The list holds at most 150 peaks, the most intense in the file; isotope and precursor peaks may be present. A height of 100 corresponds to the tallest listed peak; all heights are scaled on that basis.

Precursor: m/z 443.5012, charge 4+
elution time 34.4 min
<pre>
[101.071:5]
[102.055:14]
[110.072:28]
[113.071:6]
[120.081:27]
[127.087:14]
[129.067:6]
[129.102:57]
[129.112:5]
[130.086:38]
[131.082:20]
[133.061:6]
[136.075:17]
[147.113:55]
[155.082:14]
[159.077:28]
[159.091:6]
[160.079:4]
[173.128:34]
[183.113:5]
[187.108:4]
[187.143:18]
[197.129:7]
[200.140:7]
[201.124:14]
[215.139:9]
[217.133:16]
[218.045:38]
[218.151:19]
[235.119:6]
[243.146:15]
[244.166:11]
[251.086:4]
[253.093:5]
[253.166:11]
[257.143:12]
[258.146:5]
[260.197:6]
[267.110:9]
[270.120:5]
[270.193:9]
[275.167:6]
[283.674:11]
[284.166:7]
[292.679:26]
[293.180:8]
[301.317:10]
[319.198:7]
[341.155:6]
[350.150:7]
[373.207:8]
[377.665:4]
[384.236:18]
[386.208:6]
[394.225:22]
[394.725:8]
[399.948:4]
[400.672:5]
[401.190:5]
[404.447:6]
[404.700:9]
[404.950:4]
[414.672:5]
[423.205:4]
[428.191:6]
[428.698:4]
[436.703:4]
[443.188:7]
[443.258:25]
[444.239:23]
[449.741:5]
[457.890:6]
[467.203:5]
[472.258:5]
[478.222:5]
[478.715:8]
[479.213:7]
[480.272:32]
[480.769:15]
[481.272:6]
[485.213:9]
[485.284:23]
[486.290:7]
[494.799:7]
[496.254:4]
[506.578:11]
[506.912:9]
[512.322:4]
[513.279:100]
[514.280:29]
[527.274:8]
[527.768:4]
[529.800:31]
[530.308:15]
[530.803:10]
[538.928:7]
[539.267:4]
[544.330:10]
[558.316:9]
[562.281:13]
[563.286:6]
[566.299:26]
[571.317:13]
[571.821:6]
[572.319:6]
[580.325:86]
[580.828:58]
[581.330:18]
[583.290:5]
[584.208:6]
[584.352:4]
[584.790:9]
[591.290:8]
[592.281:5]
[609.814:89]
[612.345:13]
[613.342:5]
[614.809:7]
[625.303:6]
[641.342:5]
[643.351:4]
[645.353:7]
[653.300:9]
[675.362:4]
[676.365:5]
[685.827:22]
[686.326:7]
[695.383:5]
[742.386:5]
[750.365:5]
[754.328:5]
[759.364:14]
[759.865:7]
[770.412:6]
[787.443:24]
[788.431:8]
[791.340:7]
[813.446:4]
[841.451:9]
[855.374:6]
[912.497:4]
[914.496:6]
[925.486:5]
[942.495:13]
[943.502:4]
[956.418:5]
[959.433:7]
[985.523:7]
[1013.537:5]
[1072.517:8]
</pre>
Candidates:
1) LRNEVTVLRGENATAK (confidence 0.99)
Mods: none
Formula: C74H131N25O25
Error: +0.5 ppm
Intensity explained: 39%
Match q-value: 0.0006
Protein match: CAP-Gly domain-containing linker protein 1 (Clip1, Q922J3)
Position in protein: 1205-1220
Observed mass: 1769.976 Da
Fragment assignments: 102.055 immonium E | 127.087 b2-NH3++ | 129.102 y1-H2O | 129.112 immonium R | 130.086 y1-NH3 | 147.113 y1 | 187.108 y4-NH3++ | 200.140 y2-H2O | 201.124 y2-NH3 | 218.151 y2 | 253.166 b2-NH3 | 257.143 b4++ | 270.193 b2 | 319.198 y3 | 373.207 y4-NH3 | 384.236 b3 | 480.272 y9++ | 485.284 a4 | 486.290 a4 13C | 496.254 b4-NH3 | 513.279 b4 | 514.280 b4 13C | 529.800 y10++ | 571.317 y11-H2O++ | 571.821 y11-H2O++ 13C | 572.319 y11-H2O++ 13C2 | 580.325 y11++ | 580.828 y11++ 13C | 581.330 y11++ 13C2 | 584.352 a5 | 612.345 b5 | 695.383 b6-H2O | 942.495 y9-NH3 | 943.502 y9-NH3 13C

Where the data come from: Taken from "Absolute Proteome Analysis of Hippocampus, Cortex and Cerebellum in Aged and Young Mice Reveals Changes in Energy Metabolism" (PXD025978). The sample under study is from Mus musculus. Experimental condition: strain: C57BL/10J; extract: SDS lysate, MED FASP LysC and trypsin digest. enzyme=trypsin. Spectra from Q Exactive HF, fragmentation method HCD.